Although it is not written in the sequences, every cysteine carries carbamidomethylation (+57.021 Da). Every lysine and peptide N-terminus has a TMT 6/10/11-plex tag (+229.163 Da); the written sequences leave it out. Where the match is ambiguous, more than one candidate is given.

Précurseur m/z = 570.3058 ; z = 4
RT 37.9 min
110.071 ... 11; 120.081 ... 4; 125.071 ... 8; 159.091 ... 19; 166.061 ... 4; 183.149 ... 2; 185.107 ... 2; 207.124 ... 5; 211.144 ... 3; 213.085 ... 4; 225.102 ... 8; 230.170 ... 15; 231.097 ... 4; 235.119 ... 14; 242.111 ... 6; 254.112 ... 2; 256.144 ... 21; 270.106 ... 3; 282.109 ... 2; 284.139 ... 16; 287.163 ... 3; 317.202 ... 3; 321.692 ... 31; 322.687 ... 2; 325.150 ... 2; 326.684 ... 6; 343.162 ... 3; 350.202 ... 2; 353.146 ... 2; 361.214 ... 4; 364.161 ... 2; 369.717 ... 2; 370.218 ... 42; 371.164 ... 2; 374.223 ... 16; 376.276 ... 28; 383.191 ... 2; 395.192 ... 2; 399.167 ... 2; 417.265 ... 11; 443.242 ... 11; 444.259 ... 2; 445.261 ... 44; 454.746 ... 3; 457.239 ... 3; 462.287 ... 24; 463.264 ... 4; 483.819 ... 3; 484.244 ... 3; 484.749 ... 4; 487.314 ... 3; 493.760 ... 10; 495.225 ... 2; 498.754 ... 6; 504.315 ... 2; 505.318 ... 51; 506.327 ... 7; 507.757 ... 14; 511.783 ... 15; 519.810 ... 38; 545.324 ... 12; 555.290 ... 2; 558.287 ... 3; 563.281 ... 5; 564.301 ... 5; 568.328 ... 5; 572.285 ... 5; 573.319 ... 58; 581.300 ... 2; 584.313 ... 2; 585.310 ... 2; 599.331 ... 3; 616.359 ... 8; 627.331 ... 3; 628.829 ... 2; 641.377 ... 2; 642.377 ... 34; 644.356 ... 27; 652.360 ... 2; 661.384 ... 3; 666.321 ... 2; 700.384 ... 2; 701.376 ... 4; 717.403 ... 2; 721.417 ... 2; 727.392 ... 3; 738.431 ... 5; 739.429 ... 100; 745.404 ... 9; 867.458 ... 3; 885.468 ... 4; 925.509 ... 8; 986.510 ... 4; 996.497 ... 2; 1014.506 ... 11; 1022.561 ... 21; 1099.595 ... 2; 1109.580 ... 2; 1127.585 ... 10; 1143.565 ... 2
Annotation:
739.429: y4
573.319: b4
505.318: y2
445.261: b3
370.218: y4^2
642.377: y3
321.692: y3^2
376.276: y1
644.356: b5
256.144: internal-PW-28
1022.561: y6
159.091: imm. W
284.139: internal-PW
374.223: b2
230.170: whole tag
511.783: y6^2
235.119: internal-PH
545.324: a4
417.265: a3
110.071: imm. H
745.404: b6
925.509: y5
616.359: a5
207.124: internal-PH-28
568.328: y7^2
213.085: internal-T[Dehydrated]E
361.214: y4-18^2
317.202: b1
211.144: internal-LP
627.331: b5-17
727.392: b6-18
454.746: y5-17^2
183.149: internal-LP-28
364.161: internal-PHE
399.167: internal-WT[Dehydrated]E
1143.565: b9
721.417: y4-18
Proposed peptide: SGAQATWT[Dehydrated]ELPWPHEK
Confidence: moderate
Alternatives: SGAQATWTE[Dehydrated]LPWPHEK (very weak); SGAQAT[Dehydrated]WTELPWPHEK (very weak)
Measured neutral mass: 2277.194 Da

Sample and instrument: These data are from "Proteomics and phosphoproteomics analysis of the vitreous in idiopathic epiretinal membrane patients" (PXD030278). The sample was sourced from Homo sapiens. Vitreous lysed with protease and phosphatase inhibitors, acetone-precipitated, trypsin-digested, TMT-labelled, high-pH RP fractionated into 9 fractions, IMAC phosphopeptide enrichment; nanoLC-MS/MS on Orbitrap Exploris 480 with FAIMS, DDA HCD. Sample conditions: material: vitreous humor. The protease here was trypsin. Peptides were fragmented with HCD and the spectra were recorded on Orbitrap Exploris 480.